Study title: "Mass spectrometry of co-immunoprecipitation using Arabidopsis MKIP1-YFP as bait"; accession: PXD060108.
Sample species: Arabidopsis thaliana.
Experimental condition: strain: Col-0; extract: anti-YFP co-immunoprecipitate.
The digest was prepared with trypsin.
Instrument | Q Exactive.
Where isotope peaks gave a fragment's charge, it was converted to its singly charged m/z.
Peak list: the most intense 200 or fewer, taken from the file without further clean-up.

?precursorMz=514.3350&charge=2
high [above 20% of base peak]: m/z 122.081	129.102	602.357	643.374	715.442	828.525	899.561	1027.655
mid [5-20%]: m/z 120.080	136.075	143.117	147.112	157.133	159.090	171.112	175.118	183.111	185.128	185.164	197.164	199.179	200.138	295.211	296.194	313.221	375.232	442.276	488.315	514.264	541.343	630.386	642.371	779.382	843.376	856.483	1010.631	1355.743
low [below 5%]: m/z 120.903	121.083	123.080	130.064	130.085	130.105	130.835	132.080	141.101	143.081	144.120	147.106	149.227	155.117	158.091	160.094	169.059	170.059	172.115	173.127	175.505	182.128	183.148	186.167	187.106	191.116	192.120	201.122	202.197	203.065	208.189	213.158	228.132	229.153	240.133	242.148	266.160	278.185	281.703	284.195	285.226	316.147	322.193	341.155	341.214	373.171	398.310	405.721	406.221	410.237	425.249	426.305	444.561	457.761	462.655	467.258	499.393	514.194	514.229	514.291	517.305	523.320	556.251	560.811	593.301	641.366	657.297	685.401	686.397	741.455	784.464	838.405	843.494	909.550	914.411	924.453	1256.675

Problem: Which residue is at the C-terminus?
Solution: Arginine (R)

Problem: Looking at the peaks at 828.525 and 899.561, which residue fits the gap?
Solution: Observed difference: 71.036. Matching residue: alanine (A). Residue mass: 71.037.

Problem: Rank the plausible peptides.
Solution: KAILNLSLR, 99%

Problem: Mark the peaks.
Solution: y_1 175.118; y_3 375.232; y_4 488.315; y_5 602.357; y_6 715.442; y_7 828.525; y_8 899.561; b_2 200.138; b_3 313.221; b_4 426.305; y_1-NH3 158.091; b_2-H2O 182.128; b_2-NH3 183.111; b_3-H2O 295.211; b_3-NH3 296.194; b_5-NH3 523.320; a_3 285.226; a_4 398.310; precursor 1027.655; internal ILN 341.214

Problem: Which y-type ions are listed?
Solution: y1, y3, y4, y5, y6, y7 and y8.

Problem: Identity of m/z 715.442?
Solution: m/z 715.442 corresponds to y_6, i.e. the last 6 residues (LNLSLR), charge 1+.

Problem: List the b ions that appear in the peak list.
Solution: b2, b3 and b4.